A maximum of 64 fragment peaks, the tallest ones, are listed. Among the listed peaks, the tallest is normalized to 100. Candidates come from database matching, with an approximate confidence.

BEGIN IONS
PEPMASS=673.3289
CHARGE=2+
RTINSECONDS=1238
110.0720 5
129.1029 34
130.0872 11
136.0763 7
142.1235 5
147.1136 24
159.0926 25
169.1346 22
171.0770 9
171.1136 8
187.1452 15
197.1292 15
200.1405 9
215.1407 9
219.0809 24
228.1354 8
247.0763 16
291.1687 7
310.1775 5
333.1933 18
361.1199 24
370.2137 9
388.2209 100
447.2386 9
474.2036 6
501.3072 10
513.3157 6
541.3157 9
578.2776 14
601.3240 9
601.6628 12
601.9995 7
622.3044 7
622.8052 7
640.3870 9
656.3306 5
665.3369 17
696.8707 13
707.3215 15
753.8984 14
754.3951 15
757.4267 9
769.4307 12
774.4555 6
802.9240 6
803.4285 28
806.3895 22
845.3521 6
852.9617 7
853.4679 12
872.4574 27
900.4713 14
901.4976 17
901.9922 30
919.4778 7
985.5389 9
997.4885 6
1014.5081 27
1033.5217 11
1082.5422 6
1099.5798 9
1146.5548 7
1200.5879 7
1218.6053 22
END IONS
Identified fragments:
* 147.1136 = y1 +K
* 291.1687 = y3 +GS
* 388.2209 = y4 +P
* 501.3072 = y5 +I
* 757.4267 = y7 +QQ
* 872.4574 = y8 +D
* 985.5389 = y9 +L
* 1099.5798 = y10 +N
* 247.0763 = b2 +DM
* 361.1199 = b3 +N
* 474.2036 = b4 +L
* 845.3521 = b7 +DQQ
* 129.1029 = y1-H2O
* 130.0872 = y1-NH3
* 370.2137 = y4-H2O
* 219.0809 = a2
Proposed peptide: DMNLDQQIPGSK (99%)
Molecular formula: C55H92N16O21S
Calculated mass: 1344.6344 Da
Error: +6.6 ppm
Share of listed intensity explained: 36%
Bond coverage: 8 of 11
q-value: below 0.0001
From protein: Cupredoxin (DEACI_1112, A0A8S0W7A7)
Protein's organism: Acididesulfobacillus acetoxydans
Measured neutral mass: 1344.643 Da
Residues the ladder does not order: D1-M2, G10-S11
Another precursor seems to contribute: KGQNIVEMNWK, charge 2, m/z 673.85; its peaks: y2 333.1933, y3 447.2386, b5 541.3157, y4 578.2776, y5 707.3215, b7 769.4307, y6 806.3895, b8 900.4713, y7 919.4778, b9 1014.5081, y8 1033.5217, b10 1200.5879, y10 1218.6053

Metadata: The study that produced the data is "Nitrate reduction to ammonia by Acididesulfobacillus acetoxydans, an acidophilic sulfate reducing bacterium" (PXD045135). The sample under study is from Acididesulfobacillus acetoxydans. Sample conditions: strain: DSM 29876; material: cells; medium: anoxic basal medium with glycerol and yeast extract; time: mid-exponential phase; treatment: nitrate as electron acceptor (20 mM nitrate). The peptides result from digestion with trypsin. Instrument = Orbitrap Exploris 480; fragmentation = HCD.